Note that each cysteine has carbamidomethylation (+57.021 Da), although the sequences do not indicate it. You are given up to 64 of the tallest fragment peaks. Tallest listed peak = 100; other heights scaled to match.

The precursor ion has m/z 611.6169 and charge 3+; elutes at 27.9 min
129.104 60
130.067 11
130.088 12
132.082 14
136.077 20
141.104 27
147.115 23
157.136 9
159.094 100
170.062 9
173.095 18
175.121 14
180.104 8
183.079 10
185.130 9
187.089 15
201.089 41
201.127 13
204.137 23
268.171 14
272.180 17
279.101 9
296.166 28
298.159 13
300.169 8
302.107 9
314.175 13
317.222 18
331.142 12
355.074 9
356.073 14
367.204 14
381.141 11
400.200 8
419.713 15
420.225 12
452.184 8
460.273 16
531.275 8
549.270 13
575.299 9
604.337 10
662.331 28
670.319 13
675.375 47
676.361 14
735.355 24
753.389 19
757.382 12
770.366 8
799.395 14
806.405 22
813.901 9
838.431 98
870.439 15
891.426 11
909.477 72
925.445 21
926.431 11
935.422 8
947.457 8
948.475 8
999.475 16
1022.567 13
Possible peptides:
- SGWYDADLSPAGHEEAK - 85%
- none of these - 15%
PTMs: none
Elemental formula: C80H113N21O29
Explained intensity: 24%
Protein: Phosphoglycerate mutase 1 (PGAM1, P18669)
Location: 23-39
Observed mass: 1831.829 Da
Termini: one end was not made by the enzyme
Residues whose order the peaks leave open: S1-W3, Y4-L8, P10-A11, G12-A16
Annotated peaks:
mz,ion
129.104,y1-H2O
130.088,y1-NH3
136.077,immonium Y
147.115,y1
159.094,immonium W
201.127,y2-NH3
331.142,b3
419.713,y8 2+
670.319,y6
925.445,y9

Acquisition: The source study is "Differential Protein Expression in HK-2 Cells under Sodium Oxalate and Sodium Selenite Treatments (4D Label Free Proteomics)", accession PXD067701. Species sampled: Homo sapiens. Recorded for this sample: strain: HK-2; material: cells. The proteins had been digested by trypsin. The peptide ions were fragmented by HCD; the mass spectrometer was Q Exactive.